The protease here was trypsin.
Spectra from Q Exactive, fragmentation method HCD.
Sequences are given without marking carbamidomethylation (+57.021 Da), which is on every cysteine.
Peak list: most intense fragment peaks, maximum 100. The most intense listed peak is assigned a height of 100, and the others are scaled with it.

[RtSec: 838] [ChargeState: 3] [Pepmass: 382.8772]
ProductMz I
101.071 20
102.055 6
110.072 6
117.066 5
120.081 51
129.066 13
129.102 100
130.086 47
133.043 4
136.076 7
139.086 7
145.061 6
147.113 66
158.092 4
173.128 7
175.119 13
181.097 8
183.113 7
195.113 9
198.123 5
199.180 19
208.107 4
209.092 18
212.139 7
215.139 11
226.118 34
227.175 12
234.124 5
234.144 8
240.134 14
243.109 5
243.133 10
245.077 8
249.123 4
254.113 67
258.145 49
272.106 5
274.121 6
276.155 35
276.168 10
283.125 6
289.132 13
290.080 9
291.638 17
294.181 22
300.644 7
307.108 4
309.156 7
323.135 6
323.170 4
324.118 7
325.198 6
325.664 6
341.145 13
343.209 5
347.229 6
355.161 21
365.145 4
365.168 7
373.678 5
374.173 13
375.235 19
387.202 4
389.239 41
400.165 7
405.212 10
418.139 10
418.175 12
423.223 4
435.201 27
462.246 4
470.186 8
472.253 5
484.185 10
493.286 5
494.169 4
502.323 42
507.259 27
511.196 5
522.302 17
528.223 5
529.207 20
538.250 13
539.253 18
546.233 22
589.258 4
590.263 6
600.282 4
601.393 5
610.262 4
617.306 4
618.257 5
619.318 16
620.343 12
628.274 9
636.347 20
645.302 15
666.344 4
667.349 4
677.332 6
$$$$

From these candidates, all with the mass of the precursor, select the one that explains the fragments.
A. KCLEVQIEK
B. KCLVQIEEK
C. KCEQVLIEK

C, sequence KCEQVLIEK.

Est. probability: 99%
Fragment matches:
- 147.113: y1
- 276.155: y2
- 389.239: y3
- 502.323: y4
- 601.393: y5
- 289.132: b2
- 418.175: b3
- 546.233: b4
- 645.302: b5
- 129.102: y1-H2O
- 130.086: y1-NH3
- 258.145: y2-H2O
- 272.106: b2-NH3
- 400.165: b3-H2O
- 528.223: b4-H2O
- 529.207: b4-NH3
- 628.274: b5-NH3
- 617.306: a5
- 418.139: internal CEQ
- 101.071: imm(Q)
- 102.055: imm(E)
- 133.043: imm(C(cam))